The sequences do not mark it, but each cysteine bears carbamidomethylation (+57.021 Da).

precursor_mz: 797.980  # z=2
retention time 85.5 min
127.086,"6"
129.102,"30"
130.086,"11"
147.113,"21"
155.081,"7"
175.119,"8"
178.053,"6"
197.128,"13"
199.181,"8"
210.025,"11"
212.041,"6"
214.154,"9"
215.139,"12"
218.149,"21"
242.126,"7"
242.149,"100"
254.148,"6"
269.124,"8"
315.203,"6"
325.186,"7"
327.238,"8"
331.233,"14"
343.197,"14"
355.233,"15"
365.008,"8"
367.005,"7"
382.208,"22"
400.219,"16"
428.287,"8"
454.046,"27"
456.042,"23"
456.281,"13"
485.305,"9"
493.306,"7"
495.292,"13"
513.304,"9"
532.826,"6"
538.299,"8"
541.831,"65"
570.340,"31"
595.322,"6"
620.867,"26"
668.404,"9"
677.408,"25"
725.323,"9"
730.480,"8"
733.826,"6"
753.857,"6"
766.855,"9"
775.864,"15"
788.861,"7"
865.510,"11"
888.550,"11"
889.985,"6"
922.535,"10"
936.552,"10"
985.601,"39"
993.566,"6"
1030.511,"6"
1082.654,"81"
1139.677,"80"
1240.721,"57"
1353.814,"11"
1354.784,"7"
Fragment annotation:
147.113,y1+
218.149,y2+
331.233,y3+
730.480,y7+
888.550,y9+
985.601,y10+
493.306,y10++
1082.654,y11+
541.831,y11++
1139.677,y12+
570.340,y12++
1240.721,y13+
620.867,y13++
1353.814,y14+
677.408,y14++
242.149,b3+
355.233,b4+
456.281,b5+
513.304,b6+
129.102,y1-H2O+
130.086,y1-NH3+
532.826,y11-H2O++
668.404,y14-H2O++
495.292,b6-H2O+
214.154,a3+
327.238,a4+
428.287,a5+
485.305,a6+
127.086,int. GP-CO
155.081,int. GP
197.128,int. LT-H2O
215.139,int. LT
538.299,int. PPGTGK
Peptide matches:
  GAILTGPPGTGKTLLAK | 99%
Mods: none
Chemical formula: C72H127N19O21
Monoisotopic mass: 1593.9454 Da
Observed mass: 1593.945 Da
Stretches of unproven order: G1-I3, G9-T10, G11-L14

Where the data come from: The study's record names Homo sapiens and Mus musculus. The enzyme used for digestion was trypsin. Acquisition was done on Q Exactive.